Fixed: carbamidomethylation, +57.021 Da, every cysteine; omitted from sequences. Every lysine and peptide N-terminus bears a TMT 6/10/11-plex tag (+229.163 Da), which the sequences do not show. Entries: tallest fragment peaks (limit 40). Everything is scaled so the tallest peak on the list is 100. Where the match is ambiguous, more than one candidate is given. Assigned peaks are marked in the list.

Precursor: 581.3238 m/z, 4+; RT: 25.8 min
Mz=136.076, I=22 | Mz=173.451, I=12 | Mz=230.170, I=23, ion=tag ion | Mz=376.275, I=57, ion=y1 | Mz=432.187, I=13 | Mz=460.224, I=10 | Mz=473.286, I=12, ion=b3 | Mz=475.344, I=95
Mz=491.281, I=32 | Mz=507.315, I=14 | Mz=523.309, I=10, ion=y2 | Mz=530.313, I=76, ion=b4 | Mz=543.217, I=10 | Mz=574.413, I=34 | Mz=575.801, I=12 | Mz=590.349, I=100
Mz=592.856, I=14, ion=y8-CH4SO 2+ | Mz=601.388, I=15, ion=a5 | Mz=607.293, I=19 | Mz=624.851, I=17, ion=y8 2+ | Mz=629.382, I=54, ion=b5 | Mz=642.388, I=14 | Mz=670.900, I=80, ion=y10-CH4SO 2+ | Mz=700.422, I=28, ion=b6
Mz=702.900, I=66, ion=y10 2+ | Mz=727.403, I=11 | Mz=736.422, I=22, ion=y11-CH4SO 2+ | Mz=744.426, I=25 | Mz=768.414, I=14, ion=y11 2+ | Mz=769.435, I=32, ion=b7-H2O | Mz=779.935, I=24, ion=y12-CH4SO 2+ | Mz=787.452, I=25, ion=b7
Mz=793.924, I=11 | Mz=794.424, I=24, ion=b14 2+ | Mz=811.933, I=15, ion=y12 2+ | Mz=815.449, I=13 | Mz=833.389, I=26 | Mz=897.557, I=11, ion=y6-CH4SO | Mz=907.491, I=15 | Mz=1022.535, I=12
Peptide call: SGVGVASMGVMRPELVM[Oxidation]K
Certainty: favoured
Alternative assignments: SGVGVASMGVM[Oxidation]RPELVMK (outside chance)
These differ only in where the modification sits.
Precursor neutral mass: 2321.266 Da

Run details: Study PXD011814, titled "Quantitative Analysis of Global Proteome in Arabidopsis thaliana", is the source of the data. Source organism: Arabidopsis thaliana. Conditions of this sample: material: seedling. Proteins were proteolysed with trypsin. Mass spectrometer Q Exactive, fragmentation HCD.